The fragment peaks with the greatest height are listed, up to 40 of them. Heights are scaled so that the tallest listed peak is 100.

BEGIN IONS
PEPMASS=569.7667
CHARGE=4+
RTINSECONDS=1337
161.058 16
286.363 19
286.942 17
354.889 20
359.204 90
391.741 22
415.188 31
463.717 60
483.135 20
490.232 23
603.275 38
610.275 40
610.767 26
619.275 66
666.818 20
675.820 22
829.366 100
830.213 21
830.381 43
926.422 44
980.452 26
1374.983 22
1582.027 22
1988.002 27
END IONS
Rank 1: EQDKGHIGDQELPPEEDPSR
Estimated confidence: 90%
Calculated monoisotopic mass: 2275.0353 Da | Precursor mass error: +1.1 ppm | Intensity explained: 67% | Bonds covered: 6 of 19 | Protein: Partitioning protein REP1 (REP1, P03871) | Taxon: Saccharomyces cerevisiae | Neutral mass: 2275.038 Da | Residues whose order the peaks leave open: E1-D9, Q10-E11, P14-E15, E16-D17, P18-R20
Peaks accounted for: 359.204: y3 | 603.275: y5 | 829.366: y7 | 415.188: y7^2 | 926.422: y8 | 463.717: y8^2 | 980.452: b9 | 619.275: b11^2 | 675.820: b12^2 | 610.275: b11-18^2 | 610.767: b11-17^2 | 666.818: b12-18^2

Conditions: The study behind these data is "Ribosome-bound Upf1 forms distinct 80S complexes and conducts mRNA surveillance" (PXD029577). The sample comes from Saccharomyces cerevisiae. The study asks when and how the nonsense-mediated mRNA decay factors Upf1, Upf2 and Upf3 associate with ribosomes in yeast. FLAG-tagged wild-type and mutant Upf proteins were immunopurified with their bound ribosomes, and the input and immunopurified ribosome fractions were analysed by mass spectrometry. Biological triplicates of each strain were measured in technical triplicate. RNase I-digested lysates; anti-FLAG immunopurification of ribosomes; sucrose cushion pelleting; short SDS-PAGE, in-gel trypsin digestion; nanoLC C18 reversed-phase, 60 min gradient; data-dependent HCD MS/MS on Orbitrap Fusion Lumos or Q Exactive. Sample details: method: Orbitrap Fusion Lumos, C-terminal FLAG tag dataset. Protease used: trypsin.